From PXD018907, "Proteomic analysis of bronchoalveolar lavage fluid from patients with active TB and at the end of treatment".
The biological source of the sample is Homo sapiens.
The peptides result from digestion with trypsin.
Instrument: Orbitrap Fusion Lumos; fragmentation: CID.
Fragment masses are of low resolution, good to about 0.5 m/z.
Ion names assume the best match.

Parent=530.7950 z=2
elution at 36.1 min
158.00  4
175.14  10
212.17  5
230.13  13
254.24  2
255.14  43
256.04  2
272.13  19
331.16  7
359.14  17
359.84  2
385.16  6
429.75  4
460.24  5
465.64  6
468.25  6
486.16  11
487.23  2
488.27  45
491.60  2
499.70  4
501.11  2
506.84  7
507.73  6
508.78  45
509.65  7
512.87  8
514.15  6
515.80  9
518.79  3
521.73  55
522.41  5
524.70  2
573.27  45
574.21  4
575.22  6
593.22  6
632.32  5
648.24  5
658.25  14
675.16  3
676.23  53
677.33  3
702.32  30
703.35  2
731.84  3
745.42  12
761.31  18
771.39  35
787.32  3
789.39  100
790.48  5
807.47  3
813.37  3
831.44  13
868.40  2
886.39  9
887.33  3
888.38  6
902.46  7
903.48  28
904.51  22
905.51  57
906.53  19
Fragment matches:
158.00 y1-NH3
175.14 y1
272.13 y2
331.16 a1
359.14 b1
385.16 y3
460.24 a2
468.25 y4-H2O
486.16 y4
487.23 y4 isotope
488.27 b2
521.73 p-H2O++
573.27 y5
574.21 y5 isotope
575.22 b3
648.24 a4
658.25 b4-H2O
676.23 b4
677.33 b4 isotope
702.32 y6
703.35 y6 isotope
771.39 b5-H2O
789.39 b5
790.48 b5 isotope
868.40 b6-H2O
886.39 b6
887.33 b6 isotope
Peptide matches:
* (tmt)-EESTIPR	99%
Mass error: -0.8 ppm; Intensity explained: 56%; Protein match: Polymeric immunoglobulin receptor (PIGR, P01833); Location: 348-354; Species: Homo sapiens; Measured neutral mass: 1059.575 Da; Termini: one end was not made by the enzyme; Order taken from the database: none